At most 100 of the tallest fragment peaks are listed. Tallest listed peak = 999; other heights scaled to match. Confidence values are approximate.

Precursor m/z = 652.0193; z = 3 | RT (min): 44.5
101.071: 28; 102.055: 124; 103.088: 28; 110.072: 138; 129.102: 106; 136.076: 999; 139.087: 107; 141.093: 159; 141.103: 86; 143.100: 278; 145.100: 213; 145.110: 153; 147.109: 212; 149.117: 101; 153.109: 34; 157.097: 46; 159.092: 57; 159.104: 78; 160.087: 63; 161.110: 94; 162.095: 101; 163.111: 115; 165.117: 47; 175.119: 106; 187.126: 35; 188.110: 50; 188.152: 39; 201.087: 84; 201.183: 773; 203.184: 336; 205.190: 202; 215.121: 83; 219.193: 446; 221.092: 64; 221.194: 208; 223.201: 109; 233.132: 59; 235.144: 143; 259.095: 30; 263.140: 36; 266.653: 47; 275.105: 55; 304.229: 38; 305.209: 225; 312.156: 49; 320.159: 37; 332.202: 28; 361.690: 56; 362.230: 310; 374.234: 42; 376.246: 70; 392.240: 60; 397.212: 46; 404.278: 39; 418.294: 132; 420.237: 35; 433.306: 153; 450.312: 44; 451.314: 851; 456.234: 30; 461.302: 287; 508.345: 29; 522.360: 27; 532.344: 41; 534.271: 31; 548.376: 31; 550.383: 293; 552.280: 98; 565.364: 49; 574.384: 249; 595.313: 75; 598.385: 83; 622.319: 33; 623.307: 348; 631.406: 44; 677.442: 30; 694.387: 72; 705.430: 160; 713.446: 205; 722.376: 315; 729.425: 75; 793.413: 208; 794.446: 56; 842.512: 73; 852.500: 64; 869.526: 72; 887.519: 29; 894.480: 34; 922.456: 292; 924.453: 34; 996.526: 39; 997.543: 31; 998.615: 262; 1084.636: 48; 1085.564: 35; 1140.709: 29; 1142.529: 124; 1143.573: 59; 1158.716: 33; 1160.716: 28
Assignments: 451.314 -> y1, 550.383 -> y2, 713.446 -> y3, 869.526 -> y5, 392.240 -> b1, 623.307 -> b3, 722.376 -> b4, 793.413 -> b5, 922.456 -> b6, 1142.529 -> b8, 433.306 -> y1-H2O, 852.500 -> y5-NH3, 595.313 -> a3, 320.159 -> int(YGV), 102.055 -> imm E, 136.076 -> imm Y, 305.209 -> intact tag
Best hit: (+304.21)-SC(+57.02)AVAEYGVYVK(+304.21)
ID confidence: firm, 99%
Modifications: an iTRAQ 8-plex tag on the N-terminus, carbamidomethylation on C2 and an iTRAQ 8-plex tag on K12; Molecular formula: C74[13C]14H140N20[15N]2O25S; Monoisotopic mass: 1953.0491 Da; Error: -6.7 ppm; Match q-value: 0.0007; Measured neutral mass: 1953.036 Da; Order not shown by the fragments: C2-A3

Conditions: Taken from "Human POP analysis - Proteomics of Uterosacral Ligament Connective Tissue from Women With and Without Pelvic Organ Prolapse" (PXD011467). Taxonomy: Homo sapiens. Recorded for this sample: material: uterosacral ligament connective tissue. enzyme=trypsin. The instrument in this experiment was Q Exactive.